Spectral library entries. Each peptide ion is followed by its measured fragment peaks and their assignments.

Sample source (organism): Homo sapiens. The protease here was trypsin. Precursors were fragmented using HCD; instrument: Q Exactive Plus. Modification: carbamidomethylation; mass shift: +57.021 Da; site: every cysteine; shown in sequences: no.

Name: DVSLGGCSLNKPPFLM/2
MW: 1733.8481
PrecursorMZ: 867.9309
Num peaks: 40
102.056 4
120.081 21 imm. F
129.103 19
133.043 9 imm. C(cam)
136.076 14
150.058 9 y(1)+
169.134 10
173.128 17 int. SL-CO
175.119 5
187.108 39 a(2)+
201.123 14 int. SL
215.103 35 b(2)+
226.118 11
227.175 5
245.129 9 int. PF
258.144 6 int. SLG
259.093 12
263.143 11 y(2)+
282.180 4
284.124 47 b(3)-H2O+
302.134 34 b(3)+
340.151 4
358.161 10
397.207 13 b(4)-H2O+
455.263 11 int. PPFL
475.196 9 int. CSLN
507.264 10 y(4)+
604.316 100 y(5)+
732.407 18 y(6)+
846.457 15 y(7)+
899.455 5
959.526 10
1013.451 5
1046.565 10 y(9)+
1171.592 10
1176.561 4
1199.514 5
1277.615 5
1320.635 19 y(12)+
1395.629 9
Conf.: high, 99%

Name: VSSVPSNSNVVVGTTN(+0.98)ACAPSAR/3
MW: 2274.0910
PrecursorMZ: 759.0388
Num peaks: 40
136.076 11
141.102 12
159.113 29 a(2)+
169.097 10 b(2)-H2O+
175.120 19 y(1)+
187.108 27 b(2)+
238.119 46
256.129 100 b(3)-H2O+
274.140 18 b(3)+
288.203 46
299.135 11 int. PSN
327.203 26
345.213 18 a(4)+
355.198 44 b(4)-H2O+
373.208 14 b(4)+
413.215 12 y(4)-NH3+
430.241 59 y(4)+
474.714 13 y(9)++
483.184 11
500.211 21 int. PSNSN
501.278 29 y(5)+
582.253 17
599.280 52 int. PSNSNV
661.309 58 y(6)+
681.323 16
698.347 37
732.346 74 y(7)+
797.417 21
847.372 87 y(8)+
872.410 13 b(9)+
948.421 39 y(9)+
953.468 11 b(10)-H2O+
971.483 18 b(10)+
1049.470 15 y(10)+
1088.479 24 y(11)-H2O+
1106.490 66 y(11)+
1187.549 19 y(12)-H2O+
1205.562 41 y(12)+
1286.616 12 y(13)-H2O+
1304.632 16 y(13)+
Conf.: high, 99%

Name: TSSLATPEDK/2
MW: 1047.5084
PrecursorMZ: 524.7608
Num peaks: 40
101.072 15
102.056 18 imm. E
104.054 14
110.072 47
116.071 26
120.081 25
129.102 62 y(1)-H2O+
130.086 18 y(1)-NH3+
136.076 26
143.081 26
147.113 38 y(1)+
161.092 69 a(2)+
171.076 23 b(2)-H2O+
173.093 16 int. AT
173.129 40 int. SL-CO
175.119 80
185.165 29
187.144 25
189.087 40 b(2)+
201.124 18 int. SL
215.139 8
223.156 16
240.098 14
251.150 30
258.109 41 b(3)-H2O+
262.140 33 y(2)+
342.132 16 int. PED
375.237 8
488.235 100 y(4)+
507.304 29
547.286 17
589.286 55 y(5)+
642.314 16 y(6)-H2O+
653.400 14
660.320 67 y(6)+
675.347 23
773.409 22 y(7)+
835.374 29
860.438 53 y(8)+
936.425 18
Conf.: high, 99%